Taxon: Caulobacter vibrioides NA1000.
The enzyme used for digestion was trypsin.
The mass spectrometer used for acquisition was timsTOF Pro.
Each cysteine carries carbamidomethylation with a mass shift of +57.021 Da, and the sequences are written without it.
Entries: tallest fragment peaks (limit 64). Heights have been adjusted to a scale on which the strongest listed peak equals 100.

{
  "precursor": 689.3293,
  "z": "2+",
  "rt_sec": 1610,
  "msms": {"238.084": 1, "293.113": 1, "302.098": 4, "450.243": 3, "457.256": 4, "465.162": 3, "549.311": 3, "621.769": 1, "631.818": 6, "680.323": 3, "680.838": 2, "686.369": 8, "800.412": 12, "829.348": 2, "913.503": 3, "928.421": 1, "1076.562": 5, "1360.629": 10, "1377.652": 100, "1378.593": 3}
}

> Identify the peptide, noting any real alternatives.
{"DGEYINHVFQR": 0.99}

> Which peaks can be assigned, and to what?
m/z 302.098: b3
m/z 450.243: y3
m/z 457.256: y7^2
m/z 465.162: b4
m/z 549.311: y4
m/z 631.818: y10^2
m/z 680.323: prec-H2O^2
m/z 686.369: y5
m/z 800.412: y6
m/z 829.348: b7
m/z 913.503: y7
m/z 928.421: b8
m/z 1076.562: y8
m/z 1377.652: prec

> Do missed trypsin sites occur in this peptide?
There are none.